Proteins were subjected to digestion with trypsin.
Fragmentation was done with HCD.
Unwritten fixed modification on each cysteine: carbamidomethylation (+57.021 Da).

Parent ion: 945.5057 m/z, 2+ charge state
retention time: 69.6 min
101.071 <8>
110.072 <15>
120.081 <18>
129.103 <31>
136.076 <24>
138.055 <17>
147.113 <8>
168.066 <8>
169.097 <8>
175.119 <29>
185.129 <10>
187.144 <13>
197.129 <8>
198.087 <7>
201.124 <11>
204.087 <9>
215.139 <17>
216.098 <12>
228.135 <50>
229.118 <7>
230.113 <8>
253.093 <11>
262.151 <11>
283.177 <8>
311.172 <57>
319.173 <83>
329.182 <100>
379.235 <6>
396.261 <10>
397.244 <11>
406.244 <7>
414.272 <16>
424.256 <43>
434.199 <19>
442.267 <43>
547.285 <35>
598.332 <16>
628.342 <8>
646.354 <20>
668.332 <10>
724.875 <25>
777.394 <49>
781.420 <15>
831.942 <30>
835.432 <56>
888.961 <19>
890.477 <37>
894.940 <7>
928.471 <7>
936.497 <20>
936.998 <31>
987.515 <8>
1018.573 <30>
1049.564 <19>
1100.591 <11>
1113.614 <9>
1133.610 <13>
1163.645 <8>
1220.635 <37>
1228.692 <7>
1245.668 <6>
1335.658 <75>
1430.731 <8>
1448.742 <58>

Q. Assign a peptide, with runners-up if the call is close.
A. LNTIIDSDKIMVLDSGR, secure, 99%

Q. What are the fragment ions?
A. 175.119 [y1], 319.173 [y3], 434.199 [y4], 547.285 [y5], 646.354 [y6], 777.394 [y7], 890.477 [y8], 1018.573 [y9], 1133.610 [y10], 1220.635 [y11], 1335.658 [y12], 668.332 [y12^2], 1448.742 [y13], 724.875 [y13^2], 781.420 [y14^2], 831.942 [y15^2], 888.961 [y16^2], 228.135 [b2], 329.182 [b3], 442.267 [b4], 1113.614 [b10], 628.342 [y6-H2O], 1430.731 [y13-H2O], 311.172 [b3-H2O], 424.256 [b4-H2O], 414.272 [a4], 936.497 [precursor-H2O^2], 936.998 [precursor-NH3^2], 187.144 [internal TI-CO], 197.129 [internal TI-H2O], 198.087 [internal NT-H2O], 201.124 [internal ID-CO], 215.139 [internal TI], 216.098 [internal NT], 229.118 [internal ID]

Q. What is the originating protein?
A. ATP-binding cassette sub-family C member 4 (ABCC4, O15439), residues 1235 to 1251.